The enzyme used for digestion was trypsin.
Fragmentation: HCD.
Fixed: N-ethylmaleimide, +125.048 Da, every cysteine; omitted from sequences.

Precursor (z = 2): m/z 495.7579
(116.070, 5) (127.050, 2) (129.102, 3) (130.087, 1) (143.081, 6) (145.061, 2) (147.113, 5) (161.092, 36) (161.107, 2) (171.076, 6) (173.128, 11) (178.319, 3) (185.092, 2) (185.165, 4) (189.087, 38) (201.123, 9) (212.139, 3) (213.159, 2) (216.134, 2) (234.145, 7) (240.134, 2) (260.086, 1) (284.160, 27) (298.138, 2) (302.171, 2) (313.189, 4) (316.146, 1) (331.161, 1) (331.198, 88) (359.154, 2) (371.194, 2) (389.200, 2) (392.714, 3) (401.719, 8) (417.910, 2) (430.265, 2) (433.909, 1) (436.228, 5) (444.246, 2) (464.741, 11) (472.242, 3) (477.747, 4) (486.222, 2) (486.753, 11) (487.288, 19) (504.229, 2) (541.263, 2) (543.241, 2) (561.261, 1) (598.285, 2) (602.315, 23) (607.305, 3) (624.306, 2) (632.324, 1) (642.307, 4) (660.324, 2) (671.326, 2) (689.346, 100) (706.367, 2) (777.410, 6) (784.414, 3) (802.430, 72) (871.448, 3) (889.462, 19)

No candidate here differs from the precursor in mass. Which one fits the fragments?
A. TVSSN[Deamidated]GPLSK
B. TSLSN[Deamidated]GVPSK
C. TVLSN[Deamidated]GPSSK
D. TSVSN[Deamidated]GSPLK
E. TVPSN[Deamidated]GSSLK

Result: B, TSLSN[Deamidated]GVPSK.

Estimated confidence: almost certain
Fragment matches:
| m/z | ion |
|---|---|
| 129.10 | y(1)-H2O+ |
| 130.09 | y(1)-NH3+ |
| 147.11 | y(1)+ |
| 161.09 | a(2)+ |
| 171.08 | b(2)-H2O+ |
| 173.13 | internal SL-CO |
| 185.09 | internal PS |
| 189.09 | b(2)+ |
| 201.12 | internal SL |
| 216.13 | y(2)-H2O+ |
| 234.15 | y(2)+ |
| 260.09 | internal SN[Deamidated]G |
| 284.16 | b(3)-H2O+ |
| 302.17 | b(3)+ |
| 313.19 | y(3)-H2O+ |
| 331.20 | y(3)+ |
| 359.15 | internal SN[Deamidated]GV |
| 371.19 | b(4)-H2O+ |
| 389.20 | b(4)+ |
| 392.71 | y(8)-H2O++ |
| 401.72 | y(8)++ |
| 430.27 | y(4)+ |
| 436.23 | y(9)-H2O++ |
| 486.22 | b(5)-H2O+ |
| 486.75 | precursor-H2O++ |
| 487.29 | y(5)+ |
| 504.23 | b(5)+ |
| 543.24 | b(6)-H2O+ |
| 602.32 | y(6)+ |
| 632.32 | a(7)+ |
| 642.31 | b(7)-H2O+ |
| 660.32 | b(7)+ |
| 689.35 | y(7)+ |
| 784.41 | y(8)-H2O+ |
| 802.43 | y(8)+ |
| 871.45 | y(9)-H2O+ |
| 889.46 | y(9)+ |